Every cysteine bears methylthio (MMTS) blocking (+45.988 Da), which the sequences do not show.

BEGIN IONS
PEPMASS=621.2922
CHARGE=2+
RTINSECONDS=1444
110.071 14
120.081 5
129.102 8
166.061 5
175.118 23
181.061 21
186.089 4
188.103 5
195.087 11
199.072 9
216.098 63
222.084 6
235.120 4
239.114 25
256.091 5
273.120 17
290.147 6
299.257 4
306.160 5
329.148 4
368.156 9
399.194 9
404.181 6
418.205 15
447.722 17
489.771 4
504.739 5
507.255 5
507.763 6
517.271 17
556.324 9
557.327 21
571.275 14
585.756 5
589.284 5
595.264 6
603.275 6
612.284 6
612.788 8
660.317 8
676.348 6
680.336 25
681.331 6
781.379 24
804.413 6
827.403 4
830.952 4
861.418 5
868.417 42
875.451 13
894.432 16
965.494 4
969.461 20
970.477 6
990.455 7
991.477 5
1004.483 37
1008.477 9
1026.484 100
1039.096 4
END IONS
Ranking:
* SQGTSTYVQDR, probability 0.99
Chemical formula: C50H80N16O21; Error: +1.2 ppm; Bond coverage: 9 of 10; Measured neutral mass: 1240.570 Da
Peaks accounted for:
175.118 → y1
290.147 → y2
418.205 → y3
517.271 → y4
680.336 → y5
781.379 → y6
868.417 → y7
969.461 → y8
1026.484 → y9
216.098 → b2
273.120 → b3
1008.477 → y9-H2O
504.739 → y9-H2O²⁺
199.072 → b2-NH3
256.091 → b3-NH3
188.103 → a2
612.284 → parent-H2O²⁺
186.089 → internal-QG
612.788 → parent-H2O²⁺ iso1

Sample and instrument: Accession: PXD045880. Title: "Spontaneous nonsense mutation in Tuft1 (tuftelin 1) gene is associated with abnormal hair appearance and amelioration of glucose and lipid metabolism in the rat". Taxonomy: Rattus norvegicus. Sample conditions: strain: BXH6 recombinant inbred; material: liver; genotype: Tuft1 nonsense mutant. Proteins were cut into peptides with trypsin. How were the spectra acquired? On Orbitrap Exploris 480, using HCD.